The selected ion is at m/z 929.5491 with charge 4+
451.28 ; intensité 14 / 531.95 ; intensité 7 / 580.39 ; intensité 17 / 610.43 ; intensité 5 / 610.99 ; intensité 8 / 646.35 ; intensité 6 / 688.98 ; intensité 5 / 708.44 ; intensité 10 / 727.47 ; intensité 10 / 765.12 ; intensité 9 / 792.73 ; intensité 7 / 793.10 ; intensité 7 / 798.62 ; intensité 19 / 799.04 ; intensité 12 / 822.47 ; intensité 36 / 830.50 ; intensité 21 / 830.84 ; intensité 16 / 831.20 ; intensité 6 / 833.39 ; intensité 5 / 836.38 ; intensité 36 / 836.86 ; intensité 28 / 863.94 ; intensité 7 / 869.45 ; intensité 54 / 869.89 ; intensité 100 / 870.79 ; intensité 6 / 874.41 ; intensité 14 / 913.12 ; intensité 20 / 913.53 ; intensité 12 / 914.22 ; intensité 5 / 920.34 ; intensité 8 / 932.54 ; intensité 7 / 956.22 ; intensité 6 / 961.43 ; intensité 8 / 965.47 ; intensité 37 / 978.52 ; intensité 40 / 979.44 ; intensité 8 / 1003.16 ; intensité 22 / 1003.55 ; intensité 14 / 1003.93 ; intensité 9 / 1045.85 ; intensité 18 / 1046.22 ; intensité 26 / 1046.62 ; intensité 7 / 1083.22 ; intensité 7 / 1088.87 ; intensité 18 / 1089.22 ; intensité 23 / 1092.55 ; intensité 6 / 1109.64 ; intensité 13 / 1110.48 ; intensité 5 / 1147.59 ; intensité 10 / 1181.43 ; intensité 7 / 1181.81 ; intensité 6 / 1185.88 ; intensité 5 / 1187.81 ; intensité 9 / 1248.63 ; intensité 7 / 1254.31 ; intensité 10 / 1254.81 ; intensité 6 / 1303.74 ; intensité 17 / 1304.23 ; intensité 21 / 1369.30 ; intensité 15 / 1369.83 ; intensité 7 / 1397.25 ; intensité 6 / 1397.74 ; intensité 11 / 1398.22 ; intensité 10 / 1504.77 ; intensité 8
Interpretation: [TMTpro]-K[TMTpro]VLISAPAK[TMTpro]DEDITIVMGVNQEK[TMTpro]
Estimated confidence: 99%
Modifications: a TMTpro tag on the N-terminus, a TMTpro tag on K1, a TMTpro tag on K9 and a TMTpro tag on K23
Formula: C141[13C]28H288N32[15N]8O48S
Monoisotopic mass: 3714.1748 Da
Share of listed intensity explained: 53%
Cleavages seen: 13 of 22
Protein match: NAD-dependent glyceraldehyde-3-phosphate dehydrogenase (KY5_1871c, A0A291Q5A1)
Protein positions: 117-139
Neutral mass: 3714.167 Da
Residues the ladder does not order: K1-I4, S5-A6, P7-D12
Assignments:
y1: 451.28
y2: 580.39
y3: 708.44
y4: 822.47
y6: 978.52
y7: 1109.64
b4 2+: 531.95
b6 2+: 610.99
b12 3+: 727.47
b13 2+: 1147.59
b14 3+: 799.04
b15 2+: 1254.31
b15 3+: 836.86
b16 2+: 1304.23
b16 3+: 869.89
b17 2+: 1369.30
b17 3+: 913.53
b18 2+: 1397.74
b19 3+: 965.47
b20 2+: 1504.77
b20 3+: 1003.55
b21 3+: 1046.22
b22 3+: 1089.22
y7-NH3: 1092.55
y6 13C: 979.44
y7 13C: 1110.48

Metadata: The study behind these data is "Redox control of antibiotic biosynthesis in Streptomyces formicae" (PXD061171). The analysed material came from Streptomyces formicae. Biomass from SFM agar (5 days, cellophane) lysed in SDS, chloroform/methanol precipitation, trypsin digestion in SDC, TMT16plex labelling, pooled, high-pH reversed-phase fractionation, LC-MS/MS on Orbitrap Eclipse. Sample conditions: material: whole-cell biomass; medium: SFM agar; time: 5 days growth. Peptides were produced with trypsin as the protease. Mass spectrometer Orbitrap Eclipse, fragmentation CID. Fragment m/z values are accurate only to about 0.5.